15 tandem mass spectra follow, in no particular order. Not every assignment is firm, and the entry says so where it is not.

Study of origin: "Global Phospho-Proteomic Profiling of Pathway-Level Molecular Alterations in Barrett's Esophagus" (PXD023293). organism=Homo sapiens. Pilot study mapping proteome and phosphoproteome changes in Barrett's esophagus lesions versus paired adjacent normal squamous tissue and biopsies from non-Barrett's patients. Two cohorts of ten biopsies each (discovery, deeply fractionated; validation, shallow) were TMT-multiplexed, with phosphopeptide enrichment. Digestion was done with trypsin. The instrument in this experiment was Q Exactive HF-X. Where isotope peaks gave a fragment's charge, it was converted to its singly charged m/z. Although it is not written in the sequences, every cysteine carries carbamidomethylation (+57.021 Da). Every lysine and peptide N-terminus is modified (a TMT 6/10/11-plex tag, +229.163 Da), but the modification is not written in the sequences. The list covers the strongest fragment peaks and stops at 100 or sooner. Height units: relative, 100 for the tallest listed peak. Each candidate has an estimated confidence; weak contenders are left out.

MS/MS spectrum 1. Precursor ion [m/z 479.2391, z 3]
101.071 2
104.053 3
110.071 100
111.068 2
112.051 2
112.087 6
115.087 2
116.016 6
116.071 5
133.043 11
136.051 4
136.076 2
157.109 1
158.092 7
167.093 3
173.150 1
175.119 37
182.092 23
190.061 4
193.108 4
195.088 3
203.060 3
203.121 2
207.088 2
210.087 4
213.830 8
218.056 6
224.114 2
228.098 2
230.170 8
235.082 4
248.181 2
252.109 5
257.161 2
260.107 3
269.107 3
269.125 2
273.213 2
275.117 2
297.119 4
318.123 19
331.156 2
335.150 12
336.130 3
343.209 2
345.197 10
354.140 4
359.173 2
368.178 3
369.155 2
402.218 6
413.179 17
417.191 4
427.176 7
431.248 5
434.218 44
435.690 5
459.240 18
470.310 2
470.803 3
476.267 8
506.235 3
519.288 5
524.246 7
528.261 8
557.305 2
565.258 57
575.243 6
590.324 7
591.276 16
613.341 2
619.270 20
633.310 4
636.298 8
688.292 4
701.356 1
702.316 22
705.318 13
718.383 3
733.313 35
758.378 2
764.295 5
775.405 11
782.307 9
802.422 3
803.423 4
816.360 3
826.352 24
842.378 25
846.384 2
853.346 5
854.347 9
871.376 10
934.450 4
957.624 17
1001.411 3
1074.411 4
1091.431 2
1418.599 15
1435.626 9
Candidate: none found

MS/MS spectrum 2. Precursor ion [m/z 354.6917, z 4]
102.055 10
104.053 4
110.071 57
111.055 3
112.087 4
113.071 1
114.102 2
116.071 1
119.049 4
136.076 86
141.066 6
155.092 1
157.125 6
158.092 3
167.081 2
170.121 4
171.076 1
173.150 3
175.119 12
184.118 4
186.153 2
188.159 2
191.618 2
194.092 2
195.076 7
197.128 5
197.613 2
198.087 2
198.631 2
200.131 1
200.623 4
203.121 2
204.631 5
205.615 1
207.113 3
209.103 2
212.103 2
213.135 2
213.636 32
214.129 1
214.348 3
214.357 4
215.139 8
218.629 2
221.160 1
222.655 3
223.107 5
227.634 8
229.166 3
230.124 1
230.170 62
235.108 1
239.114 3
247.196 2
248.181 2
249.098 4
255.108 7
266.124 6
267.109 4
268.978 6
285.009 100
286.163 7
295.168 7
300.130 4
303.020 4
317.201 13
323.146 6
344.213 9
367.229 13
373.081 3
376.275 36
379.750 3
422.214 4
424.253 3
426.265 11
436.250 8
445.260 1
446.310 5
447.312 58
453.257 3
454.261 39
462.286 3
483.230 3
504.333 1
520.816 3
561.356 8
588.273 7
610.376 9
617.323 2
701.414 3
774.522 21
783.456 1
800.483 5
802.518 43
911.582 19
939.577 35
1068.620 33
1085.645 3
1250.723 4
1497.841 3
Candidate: not identified

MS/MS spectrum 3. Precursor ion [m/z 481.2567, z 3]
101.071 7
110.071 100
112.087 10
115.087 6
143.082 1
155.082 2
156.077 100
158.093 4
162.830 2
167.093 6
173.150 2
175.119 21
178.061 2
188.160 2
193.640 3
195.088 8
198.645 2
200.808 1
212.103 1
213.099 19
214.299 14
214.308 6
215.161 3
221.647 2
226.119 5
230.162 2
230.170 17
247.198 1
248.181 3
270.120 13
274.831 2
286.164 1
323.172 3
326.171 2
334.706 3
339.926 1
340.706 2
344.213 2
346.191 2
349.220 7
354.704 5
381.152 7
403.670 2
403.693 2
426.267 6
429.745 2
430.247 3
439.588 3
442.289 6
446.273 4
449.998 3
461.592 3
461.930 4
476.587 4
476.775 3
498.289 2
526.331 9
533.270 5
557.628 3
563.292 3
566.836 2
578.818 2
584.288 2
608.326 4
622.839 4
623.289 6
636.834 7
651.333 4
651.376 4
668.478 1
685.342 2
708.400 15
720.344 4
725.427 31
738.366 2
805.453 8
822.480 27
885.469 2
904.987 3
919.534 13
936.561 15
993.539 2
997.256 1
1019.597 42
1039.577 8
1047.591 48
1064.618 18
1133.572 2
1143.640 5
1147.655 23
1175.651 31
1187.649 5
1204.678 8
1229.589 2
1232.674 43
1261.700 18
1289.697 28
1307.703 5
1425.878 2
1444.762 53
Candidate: unidentified

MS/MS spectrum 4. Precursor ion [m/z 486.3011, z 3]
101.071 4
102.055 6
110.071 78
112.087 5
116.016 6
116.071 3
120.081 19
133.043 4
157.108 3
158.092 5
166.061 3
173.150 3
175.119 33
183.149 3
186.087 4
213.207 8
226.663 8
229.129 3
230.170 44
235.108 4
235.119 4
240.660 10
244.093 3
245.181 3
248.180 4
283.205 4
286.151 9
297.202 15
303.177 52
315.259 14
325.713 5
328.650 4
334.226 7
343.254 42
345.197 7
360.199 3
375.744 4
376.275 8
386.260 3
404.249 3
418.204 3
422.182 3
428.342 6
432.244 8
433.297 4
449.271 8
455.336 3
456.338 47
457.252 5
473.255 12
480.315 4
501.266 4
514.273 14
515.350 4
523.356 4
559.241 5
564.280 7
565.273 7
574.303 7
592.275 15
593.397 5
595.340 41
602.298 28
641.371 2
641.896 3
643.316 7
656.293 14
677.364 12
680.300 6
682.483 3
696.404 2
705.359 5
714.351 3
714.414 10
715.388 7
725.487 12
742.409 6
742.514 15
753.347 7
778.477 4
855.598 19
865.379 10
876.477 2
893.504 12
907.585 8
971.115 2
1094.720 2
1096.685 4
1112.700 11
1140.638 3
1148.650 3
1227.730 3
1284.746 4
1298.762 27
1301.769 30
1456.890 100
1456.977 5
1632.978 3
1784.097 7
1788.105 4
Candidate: DQEIPIKR
Match confidence: 0.60
Runners-up: something unlisted, 0.40
Peak annotations:
precursor: 1456.890
intact tag: 230.170
y(1): 175.119
b(3): 602.298
y(5): 855.598
y(4): 742.514
y(4)-NH3: 725.487
b(2): 473.255
y(7): 1112.700
b(1): 345.197
a(3): 574.303
b(4): 715.388
E immonium: 102.055
R-NH3 immonium: 112.087
y(1)-NH3: 158.092
Q immonium: 101.071
y(2)-NH3: 515.350
b(7)(2+): 641.896
y(1)-H2O: 157.108

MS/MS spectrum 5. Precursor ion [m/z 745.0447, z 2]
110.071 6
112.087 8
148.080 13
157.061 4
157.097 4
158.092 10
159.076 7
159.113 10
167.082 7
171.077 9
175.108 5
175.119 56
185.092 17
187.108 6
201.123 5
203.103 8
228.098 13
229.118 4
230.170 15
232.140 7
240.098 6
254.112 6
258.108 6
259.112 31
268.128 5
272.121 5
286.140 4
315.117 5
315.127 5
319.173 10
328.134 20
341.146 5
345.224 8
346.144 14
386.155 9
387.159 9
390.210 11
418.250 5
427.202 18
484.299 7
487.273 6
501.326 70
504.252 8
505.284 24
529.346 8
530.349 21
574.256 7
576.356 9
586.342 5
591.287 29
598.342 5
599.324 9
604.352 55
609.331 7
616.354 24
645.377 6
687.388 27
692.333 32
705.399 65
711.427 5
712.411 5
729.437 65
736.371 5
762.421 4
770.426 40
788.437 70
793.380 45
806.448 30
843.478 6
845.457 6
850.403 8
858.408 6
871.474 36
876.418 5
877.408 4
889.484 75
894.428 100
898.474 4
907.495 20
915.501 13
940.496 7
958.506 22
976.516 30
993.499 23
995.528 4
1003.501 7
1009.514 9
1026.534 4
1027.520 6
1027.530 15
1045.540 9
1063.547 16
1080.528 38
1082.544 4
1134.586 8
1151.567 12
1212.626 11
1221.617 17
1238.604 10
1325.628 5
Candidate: no peptide assigned

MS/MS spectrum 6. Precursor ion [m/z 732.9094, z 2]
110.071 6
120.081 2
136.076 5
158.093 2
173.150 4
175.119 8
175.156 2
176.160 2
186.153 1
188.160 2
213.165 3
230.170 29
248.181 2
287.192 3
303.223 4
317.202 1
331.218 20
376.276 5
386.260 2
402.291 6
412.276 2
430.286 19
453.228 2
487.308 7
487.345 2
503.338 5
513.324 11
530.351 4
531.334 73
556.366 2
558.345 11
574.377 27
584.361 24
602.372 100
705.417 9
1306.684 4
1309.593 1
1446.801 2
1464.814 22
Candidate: no peptide assigned

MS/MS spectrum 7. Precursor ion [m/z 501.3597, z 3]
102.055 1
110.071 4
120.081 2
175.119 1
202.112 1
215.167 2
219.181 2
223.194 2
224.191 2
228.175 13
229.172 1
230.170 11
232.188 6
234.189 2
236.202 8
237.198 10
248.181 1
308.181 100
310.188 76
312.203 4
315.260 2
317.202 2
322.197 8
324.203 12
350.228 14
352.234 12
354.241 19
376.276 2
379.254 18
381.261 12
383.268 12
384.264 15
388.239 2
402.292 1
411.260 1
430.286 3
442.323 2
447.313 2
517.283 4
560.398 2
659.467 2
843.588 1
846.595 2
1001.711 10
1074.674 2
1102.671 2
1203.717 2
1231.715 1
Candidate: not identified

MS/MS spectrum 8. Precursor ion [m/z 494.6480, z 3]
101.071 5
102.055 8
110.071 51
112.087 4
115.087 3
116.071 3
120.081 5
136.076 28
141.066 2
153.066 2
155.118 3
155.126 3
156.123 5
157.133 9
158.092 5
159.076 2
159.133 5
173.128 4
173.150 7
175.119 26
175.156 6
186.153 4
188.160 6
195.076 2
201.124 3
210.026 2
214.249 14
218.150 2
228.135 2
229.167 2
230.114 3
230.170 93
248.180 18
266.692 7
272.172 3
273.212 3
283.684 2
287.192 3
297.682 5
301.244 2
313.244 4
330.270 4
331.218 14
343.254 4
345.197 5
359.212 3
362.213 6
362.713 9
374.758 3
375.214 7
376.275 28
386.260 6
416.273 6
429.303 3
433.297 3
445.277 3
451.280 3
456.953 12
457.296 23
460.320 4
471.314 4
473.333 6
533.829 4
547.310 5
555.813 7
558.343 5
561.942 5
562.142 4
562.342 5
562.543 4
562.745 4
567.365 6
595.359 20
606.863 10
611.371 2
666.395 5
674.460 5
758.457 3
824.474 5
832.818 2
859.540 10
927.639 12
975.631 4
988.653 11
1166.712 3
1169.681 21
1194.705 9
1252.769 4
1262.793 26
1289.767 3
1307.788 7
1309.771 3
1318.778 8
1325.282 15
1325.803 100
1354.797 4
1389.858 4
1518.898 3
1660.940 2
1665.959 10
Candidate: unidentified

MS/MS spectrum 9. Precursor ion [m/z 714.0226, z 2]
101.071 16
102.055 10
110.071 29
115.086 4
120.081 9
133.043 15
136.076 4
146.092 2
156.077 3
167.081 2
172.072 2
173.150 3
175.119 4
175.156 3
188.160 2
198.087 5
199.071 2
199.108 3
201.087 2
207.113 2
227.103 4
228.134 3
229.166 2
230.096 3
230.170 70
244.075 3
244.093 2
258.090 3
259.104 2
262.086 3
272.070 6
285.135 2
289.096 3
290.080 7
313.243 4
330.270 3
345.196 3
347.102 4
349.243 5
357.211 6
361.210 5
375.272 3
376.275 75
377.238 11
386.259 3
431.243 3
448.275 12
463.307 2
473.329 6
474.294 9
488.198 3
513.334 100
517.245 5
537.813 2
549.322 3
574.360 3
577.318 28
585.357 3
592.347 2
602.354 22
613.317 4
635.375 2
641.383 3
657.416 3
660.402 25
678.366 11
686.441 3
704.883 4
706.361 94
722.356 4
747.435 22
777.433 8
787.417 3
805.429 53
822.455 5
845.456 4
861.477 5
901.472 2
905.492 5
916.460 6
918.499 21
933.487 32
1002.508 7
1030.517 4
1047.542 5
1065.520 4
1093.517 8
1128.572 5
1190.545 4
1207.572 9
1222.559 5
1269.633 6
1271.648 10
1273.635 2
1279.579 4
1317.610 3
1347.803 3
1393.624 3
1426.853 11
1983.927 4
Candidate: unidentified

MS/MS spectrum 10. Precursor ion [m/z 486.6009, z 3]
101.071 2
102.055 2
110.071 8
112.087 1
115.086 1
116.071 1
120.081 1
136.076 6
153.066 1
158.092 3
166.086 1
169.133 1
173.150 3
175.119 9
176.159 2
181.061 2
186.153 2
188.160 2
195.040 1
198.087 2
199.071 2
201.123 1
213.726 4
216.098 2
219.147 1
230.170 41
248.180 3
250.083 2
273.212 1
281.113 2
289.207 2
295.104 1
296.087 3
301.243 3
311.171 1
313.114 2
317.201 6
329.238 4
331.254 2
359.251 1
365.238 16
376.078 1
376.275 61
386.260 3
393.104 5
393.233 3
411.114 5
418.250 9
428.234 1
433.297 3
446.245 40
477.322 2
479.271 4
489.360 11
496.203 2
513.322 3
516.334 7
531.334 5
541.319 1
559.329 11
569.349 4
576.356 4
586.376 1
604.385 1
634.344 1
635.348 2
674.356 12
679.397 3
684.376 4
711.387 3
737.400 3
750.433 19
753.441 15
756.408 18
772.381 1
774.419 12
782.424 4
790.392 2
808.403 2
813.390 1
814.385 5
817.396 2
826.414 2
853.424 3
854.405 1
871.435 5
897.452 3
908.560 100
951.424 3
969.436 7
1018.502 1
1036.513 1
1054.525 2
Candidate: YGPFCDIK
Match confidence: 0.40
Runners-up: something unlisted, 0.60
Peak annotations:
y(1): 376.275
intact tag: 230.170
a(1): 365.238
y(2): 489.360
b(6): 969.436
Y immonium: 136.076
b(1): 393.233
b(6)-H2O: 951.424
a(5): 826.414
y(1)-NH3: 359.251
y(3): 604.385
y(3)-H2O: 586.376
F immonium: 120.081
b(5): 854.405

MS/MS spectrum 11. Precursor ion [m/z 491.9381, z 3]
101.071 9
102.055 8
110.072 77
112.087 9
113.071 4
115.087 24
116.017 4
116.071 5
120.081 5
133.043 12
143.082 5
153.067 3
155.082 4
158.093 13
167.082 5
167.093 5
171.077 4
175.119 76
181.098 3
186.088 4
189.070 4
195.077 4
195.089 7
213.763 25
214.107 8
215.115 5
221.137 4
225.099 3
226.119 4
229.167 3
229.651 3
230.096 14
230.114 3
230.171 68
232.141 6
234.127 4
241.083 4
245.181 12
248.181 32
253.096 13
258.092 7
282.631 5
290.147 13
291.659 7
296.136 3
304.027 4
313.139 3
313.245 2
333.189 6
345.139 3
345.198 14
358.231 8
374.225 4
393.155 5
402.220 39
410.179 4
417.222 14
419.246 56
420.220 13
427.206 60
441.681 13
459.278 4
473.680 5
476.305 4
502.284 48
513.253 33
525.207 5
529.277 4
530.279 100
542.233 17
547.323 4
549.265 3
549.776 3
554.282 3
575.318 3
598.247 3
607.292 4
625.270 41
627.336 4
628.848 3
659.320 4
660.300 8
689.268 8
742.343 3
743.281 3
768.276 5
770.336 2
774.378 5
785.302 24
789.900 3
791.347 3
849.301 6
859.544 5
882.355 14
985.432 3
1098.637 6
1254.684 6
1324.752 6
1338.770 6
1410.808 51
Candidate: no reliable match

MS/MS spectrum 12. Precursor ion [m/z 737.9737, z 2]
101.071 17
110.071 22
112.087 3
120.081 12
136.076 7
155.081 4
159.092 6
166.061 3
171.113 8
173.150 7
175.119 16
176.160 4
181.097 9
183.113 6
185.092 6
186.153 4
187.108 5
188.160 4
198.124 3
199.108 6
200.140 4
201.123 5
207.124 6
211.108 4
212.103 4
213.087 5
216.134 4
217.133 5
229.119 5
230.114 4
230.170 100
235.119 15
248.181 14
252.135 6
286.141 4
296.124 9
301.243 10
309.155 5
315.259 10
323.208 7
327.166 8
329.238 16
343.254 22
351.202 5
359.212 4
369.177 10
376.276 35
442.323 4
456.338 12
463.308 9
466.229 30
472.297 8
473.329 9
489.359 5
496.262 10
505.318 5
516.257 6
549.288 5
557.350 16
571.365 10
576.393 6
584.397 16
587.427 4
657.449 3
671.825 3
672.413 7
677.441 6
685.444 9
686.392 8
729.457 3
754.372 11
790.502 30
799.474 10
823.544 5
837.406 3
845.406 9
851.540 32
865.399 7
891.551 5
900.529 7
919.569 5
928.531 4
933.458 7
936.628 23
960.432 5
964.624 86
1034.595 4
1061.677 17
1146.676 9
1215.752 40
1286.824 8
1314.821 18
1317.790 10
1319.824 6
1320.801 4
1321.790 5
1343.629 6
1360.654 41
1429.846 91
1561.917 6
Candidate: LLQTPGFLK
Match confidence: 0.65
Runners-up: something unlisted, 0.35
Peak annotations:
intact tag: 230.170
y(1): 376.276
y(5): 790.502
b(1): 343.254
Q immonium: 101.071
b(3): 584.397
b(2): 456.338
F immonium: 120.081
a(1): 315.259
b(4): 685.444
y(2): 489.359
y(6): 891.551
precursor-NH3(2+): 729.457
a(4): 657.449

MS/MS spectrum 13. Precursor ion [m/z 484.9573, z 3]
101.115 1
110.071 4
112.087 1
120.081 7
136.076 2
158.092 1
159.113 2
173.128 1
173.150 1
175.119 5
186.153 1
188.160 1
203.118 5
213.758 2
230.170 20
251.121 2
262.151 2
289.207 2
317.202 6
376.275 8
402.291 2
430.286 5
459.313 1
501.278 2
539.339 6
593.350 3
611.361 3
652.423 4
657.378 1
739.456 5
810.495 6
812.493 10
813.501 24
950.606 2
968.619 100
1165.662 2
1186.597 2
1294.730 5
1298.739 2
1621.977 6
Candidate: TFKESNLR
Match confidence: 0.55
Runners-up: something unlisted, 0.45
Peak annotations:
intact tag: 230.170
F immonium: 120.081
y(1): 175.119
b(6): 1165.662
R-NH3 immonium: 112.087
y(1)-NH3: 158.092

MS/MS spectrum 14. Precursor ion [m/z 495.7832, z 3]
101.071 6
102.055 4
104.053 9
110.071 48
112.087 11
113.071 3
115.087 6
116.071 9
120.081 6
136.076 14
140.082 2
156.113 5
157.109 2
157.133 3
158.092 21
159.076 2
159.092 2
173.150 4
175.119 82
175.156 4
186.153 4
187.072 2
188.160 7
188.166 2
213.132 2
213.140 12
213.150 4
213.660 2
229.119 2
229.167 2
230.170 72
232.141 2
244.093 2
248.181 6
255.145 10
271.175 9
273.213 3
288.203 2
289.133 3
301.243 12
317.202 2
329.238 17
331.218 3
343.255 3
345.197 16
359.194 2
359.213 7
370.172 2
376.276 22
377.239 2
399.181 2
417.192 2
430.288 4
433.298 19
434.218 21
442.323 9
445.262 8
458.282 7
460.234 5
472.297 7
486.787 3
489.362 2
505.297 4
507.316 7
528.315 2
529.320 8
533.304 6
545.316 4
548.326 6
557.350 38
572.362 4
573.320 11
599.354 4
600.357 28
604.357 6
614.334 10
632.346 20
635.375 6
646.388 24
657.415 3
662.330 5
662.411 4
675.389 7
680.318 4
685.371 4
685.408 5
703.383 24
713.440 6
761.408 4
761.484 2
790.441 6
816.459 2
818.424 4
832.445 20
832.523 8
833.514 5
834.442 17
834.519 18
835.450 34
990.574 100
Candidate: no confident match

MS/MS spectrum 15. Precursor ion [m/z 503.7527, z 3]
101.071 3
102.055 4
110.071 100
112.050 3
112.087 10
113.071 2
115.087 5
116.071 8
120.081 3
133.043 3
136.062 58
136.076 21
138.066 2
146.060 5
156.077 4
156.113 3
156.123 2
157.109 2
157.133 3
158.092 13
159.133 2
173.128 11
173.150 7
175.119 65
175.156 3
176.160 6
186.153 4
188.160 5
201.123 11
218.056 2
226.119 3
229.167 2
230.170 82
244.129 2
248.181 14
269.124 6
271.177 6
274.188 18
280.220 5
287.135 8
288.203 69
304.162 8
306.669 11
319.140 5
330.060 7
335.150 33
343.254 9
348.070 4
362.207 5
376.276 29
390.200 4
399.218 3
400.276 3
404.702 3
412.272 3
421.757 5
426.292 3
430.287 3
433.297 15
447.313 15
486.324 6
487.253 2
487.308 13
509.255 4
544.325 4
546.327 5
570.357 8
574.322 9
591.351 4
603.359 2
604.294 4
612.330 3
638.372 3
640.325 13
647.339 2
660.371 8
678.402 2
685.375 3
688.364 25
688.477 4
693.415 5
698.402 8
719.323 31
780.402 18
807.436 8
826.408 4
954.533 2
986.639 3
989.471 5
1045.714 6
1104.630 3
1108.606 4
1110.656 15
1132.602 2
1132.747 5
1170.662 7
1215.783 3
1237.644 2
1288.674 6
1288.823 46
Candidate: unknown